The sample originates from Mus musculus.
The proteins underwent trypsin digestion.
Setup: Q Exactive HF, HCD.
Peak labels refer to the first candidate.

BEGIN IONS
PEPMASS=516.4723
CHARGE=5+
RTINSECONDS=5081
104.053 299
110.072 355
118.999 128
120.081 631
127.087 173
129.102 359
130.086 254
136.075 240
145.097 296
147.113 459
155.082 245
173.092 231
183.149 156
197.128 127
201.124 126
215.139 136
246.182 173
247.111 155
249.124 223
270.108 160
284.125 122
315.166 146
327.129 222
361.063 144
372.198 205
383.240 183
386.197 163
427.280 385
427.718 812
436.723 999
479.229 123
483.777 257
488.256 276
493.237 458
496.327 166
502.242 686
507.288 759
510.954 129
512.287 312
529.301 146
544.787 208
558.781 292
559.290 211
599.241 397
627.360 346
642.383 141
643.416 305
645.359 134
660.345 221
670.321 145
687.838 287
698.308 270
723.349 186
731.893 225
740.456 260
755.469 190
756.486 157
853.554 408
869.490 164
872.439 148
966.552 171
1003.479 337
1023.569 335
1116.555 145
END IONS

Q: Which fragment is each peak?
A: imm(M) 104.05; imm(H) 110.07; PG-CO internal 127.09; y1-H2O 129.10; y1-NH3 130.09; imm(Y) 136.08; y1 147.11; PG internal 155.08; TV internal 201.12; y2 246.18; PGD internal 270.11; GPE internal 284.13; PGDG internal 327.13; y3 383.24; b7^2+ 386.20; b8-H2O^2+ 427.72; b8^2+ 436.72; y8^2+ 483.78; y14^3+ 488.26; b9-H2O^2+ 493.24; y4 496.33; b9^2+ 502.24; y9^2+ 512.29; b10^2+ 558.78; y5 627.36; y14^2+ 731.89; y6 740.46; y7 869.49; b8 872.44; y8 966.55; b9 1003.48; y9 1023.57; b10 1116.56

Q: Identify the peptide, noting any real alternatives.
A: YGGRHTVTMIPGDGIGPELMLHVK
Conf.: 99%

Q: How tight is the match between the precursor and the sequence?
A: Theoretical m/z 516.4712; mass error +2.1 ppm.

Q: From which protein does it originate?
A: Isocitrate dehydrogenase [NAD] subunit gamma 1, mitochondrial (Idh3g, P70404), residues 51 to 74.